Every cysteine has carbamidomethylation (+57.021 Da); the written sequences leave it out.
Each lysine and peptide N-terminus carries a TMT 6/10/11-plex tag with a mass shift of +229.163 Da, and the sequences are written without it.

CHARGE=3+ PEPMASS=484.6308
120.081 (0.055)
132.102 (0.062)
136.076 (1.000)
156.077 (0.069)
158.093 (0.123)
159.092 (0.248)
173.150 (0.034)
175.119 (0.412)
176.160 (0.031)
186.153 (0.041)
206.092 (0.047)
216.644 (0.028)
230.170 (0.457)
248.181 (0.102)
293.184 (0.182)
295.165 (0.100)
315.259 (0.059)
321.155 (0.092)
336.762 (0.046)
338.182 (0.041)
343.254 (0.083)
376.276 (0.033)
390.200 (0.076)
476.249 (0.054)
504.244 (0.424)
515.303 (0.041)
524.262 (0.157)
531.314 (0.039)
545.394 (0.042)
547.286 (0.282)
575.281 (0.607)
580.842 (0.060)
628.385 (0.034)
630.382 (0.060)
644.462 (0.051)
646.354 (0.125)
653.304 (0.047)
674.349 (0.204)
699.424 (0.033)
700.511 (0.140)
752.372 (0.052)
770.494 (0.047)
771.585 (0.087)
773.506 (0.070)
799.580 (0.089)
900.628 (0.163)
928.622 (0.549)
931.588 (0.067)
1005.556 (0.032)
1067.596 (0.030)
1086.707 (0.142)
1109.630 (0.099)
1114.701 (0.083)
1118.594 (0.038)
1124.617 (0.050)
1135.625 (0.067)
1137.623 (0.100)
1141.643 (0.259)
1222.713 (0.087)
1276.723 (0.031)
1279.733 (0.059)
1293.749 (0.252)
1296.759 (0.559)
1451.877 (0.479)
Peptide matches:
1. LKVEWYR (confidence 0.99)
Mods: only the fixed ones
Calculated mass: 1450.8702 Da
Cleavages seen: 6 of 6
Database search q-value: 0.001
Peak identities:
- 136.076: imm. Y
- 158.093: y1-NH3
- 159.092: imm. W
- 175.119: y1
- 230.170: tag ion
- 315.259: a1
- 321.155: y2-NH3
- 338.182: y2
- 343.254: b1
- 524.262: y3
- 630.382: b6-H2O 2+
- 653.304: y4
- 700.511: b2
- 752.372: y5
- 771.585: a3
- 799.580: b3
- 900.628: a4
- 928.622: b4
- 1086.707: a5
- 1109.630: y6
- 1114.701: b5
- 1451.877: parent

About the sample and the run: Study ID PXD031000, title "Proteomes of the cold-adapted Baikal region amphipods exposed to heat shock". Experimental condition: organism: Eulimnogammarus verrucosus; material: whole body; mixed conditions: heat shock (24.6 °C, 24 h), control 6 °C before and after exposition, pooled reference. Proteins were subjected to digestion with trypsin. The mass spectrometer was Q Exactive. Note that fragments of known charge are reported as if singly charged.